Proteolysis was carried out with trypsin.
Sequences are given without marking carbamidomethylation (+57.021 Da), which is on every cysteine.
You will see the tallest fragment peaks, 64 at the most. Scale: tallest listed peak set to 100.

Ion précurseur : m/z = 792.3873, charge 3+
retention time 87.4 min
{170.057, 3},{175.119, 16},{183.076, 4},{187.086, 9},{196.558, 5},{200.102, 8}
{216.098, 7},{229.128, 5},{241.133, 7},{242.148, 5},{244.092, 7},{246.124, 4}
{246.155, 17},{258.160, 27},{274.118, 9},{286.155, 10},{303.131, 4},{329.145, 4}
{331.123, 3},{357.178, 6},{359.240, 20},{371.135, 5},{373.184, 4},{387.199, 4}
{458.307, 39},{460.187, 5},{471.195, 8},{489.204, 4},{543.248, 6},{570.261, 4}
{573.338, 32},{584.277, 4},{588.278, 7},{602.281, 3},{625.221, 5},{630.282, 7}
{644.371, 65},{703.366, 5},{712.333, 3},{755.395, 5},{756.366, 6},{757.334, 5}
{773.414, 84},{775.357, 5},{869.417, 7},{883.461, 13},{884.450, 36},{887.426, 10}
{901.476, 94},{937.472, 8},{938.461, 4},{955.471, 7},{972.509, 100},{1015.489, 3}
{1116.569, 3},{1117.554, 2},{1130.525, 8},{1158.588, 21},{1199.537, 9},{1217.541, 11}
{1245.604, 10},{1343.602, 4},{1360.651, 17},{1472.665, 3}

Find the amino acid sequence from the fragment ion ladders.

Converting the precursor at m/z 792.3873 (3+) to neutral mass gives 2374.140 Da.

y ladder as read from the C-terminus, with water plus a proton (19.018) as the base:
y1 175.119: +156.101 = R
y2 246.155: +71.036 = A
y3 359.240: +113.085 = L/I
y4 458.307: +99.067 = V
y5 573.338: +115.031 = D
y6 644.371: +71.033 = A
y7 773.414: +129.043 = E
y8 901.476: +128.062 = Q
y9 972.509: +71.033 = A
y10 1158.588: +186.079 = W
y11 1245.604: +87.016 = S
Subtracting the last y ion from MH+: 1129.54 = a gap, not read here

b ladder from the N-terminus, baseline proton = 1.007:
b2 286.155: +285.148 = possibly E + R, or V + W
b3 373.184: +87.029 = S
b5 588.278: +215.094 = possibly N + T, or Q + S
b7 887.426: +299.148 = possibly L/I + W
b8 1015.489: +128.063 = Q
b9 1130.525: +115.036 = D
b10 1217.541: +87.016 = S

Partial sequence: [285.148]S[215.094][299.148]QDSWAQEADVLAR. L is written for L/I.

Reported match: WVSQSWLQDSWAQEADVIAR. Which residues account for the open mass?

285.148 Da is WV, whose residues add up to 285.148.
215.094 Da is QS, whose residues add up to 215.091.
299.148 Da is WL, whose residues add up to 299.163.
Whole peptide: calculated 2374.134 Da, measured 2374.140.

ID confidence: 0.99
Fragment annotation: y1 = 175.119 | AQ internal = 200.102 | SQ internal = 216.098 | y2-17 = 229.128 | LQ internal = 242.148 | QD internal = 244.092 | SW-28 internal = 246.124 | y2 = 246.155 | a2 = 258.160 | SW internal = 274.118 | b2 = 286.155 | SQS internal = 303.131 | AQE internal = 329.145 | QDS internal = 331.123 | LQD internal = 357.178 | y3 = 359.240 | b3 = 373.184 | SWL internal = 387.199 | y4 = 458.307 | SQSW internal = 489.204 | b5-18 = 570.261 | y5 = 573.338 | b5 = 588.278 | y6 = 644.371 | y7-18 = 755.395 | b6-17 = 757.334 | y7 = 773.414 | b7-18 = 869.417 | y8-18 = 883.461 | y8-17 = 884.450 | b7 = 887.426 | y8 = 901.476 | y9-17 = 955.471 | y9 = 972.509 | b8 = 1015.489 | b9 = 1130.525 | y10 = 1158.588 | b10-18 = 1199.537 | b10 = 1217.541 | y11 = 1245.604 | y12-17 = 1343.602 | y12 = 1360.651